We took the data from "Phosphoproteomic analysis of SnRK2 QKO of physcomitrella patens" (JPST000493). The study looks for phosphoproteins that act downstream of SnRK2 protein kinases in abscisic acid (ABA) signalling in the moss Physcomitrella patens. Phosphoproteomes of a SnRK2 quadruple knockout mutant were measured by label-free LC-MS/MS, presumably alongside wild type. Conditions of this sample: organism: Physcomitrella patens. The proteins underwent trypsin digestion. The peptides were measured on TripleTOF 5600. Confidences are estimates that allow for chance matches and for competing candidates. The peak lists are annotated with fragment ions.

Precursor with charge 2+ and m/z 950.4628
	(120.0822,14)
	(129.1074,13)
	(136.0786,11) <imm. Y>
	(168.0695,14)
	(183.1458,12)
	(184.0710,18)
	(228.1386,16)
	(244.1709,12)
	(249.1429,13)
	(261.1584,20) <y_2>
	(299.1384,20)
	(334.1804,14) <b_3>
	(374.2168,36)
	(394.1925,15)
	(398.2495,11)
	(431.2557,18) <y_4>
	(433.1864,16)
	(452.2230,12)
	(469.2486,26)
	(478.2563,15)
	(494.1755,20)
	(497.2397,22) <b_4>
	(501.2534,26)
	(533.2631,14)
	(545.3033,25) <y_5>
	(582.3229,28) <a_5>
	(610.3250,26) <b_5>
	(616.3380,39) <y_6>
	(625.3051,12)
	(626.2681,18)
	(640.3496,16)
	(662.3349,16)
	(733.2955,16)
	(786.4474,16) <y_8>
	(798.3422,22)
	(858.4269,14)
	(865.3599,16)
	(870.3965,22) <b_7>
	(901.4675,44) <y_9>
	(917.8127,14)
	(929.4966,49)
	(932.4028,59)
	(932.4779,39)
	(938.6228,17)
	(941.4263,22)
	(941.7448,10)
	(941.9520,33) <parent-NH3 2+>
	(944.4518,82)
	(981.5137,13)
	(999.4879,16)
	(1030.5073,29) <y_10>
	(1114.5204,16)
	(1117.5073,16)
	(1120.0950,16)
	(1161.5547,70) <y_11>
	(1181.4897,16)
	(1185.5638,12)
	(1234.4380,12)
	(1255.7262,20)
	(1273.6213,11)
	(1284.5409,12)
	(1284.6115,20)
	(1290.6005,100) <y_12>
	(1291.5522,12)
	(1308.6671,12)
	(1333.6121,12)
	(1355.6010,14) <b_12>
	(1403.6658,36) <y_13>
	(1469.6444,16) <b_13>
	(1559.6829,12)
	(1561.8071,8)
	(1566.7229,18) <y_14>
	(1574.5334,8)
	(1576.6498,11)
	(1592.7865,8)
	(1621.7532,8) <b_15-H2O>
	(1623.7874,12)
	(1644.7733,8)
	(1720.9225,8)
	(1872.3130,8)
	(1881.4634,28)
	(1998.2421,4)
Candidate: IGYYIEMEDAVANAVNK [0.99]
Modified residues: none | Elemental formula: C84H130N20O28S | Monoisotopic mass: 1898.9084 Da | Precursor mass error: +1.4 ppm | Share of listed intensity explained: 36% | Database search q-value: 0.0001 | Stretches of unproven order: I1-Y3, A10-V11, A14-V15, N16-K17